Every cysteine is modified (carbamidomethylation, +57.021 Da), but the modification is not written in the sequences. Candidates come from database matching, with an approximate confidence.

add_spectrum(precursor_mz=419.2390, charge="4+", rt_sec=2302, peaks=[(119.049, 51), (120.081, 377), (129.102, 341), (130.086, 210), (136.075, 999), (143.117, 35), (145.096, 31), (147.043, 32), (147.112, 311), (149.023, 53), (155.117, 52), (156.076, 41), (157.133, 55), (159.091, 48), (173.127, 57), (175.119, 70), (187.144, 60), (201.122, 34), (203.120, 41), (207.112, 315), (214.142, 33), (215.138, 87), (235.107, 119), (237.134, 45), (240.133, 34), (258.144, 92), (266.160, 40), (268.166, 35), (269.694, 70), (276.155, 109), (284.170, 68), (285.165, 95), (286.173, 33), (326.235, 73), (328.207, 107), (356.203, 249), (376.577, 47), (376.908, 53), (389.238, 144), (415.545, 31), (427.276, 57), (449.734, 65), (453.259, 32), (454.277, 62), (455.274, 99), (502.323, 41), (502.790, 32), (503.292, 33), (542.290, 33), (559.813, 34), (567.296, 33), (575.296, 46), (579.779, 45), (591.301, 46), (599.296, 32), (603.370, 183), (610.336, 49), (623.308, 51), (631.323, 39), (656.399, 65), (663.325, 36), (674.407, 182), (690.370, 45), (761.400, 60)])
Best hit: RQAVTNVDRTISSVK, 99%
Modified residues: none
Chemical formula: C69H124N24O24
Monoisotopic mass: 1672.9220 Da
Error: +2.9 ppm
Matched intensity: 27%
Cleavages seen: 7 of 14
Precursor neutral mass: 1672.927 Da
Peak annotations:
mz,ion
129.102,y1-H2O
130.086,y1-NH3
147.112,y1
285.165,b2
328.207,a3
356.203,b3
427.276,a4
453.259,y8²⁺
455.274,b4
502.790,y9²⁺
503.292,y9²⁺ iso1
559.813,y10²⁺
610.336,y11²⁺

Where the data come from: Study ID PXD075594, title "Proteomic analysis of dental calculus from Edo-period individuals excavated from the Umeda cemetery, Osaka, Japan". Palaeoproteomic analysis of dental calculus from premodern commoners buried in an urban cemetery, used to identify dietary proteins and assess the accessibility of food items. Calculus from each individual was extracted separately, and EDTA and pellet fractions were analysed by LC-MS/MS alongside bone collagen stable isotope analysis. The sample: organism: Homo sapiens; material: dental calculus (archaeological). Protease: trypsin. Fragmentation: HCD; instrument: Q Exactive Plus.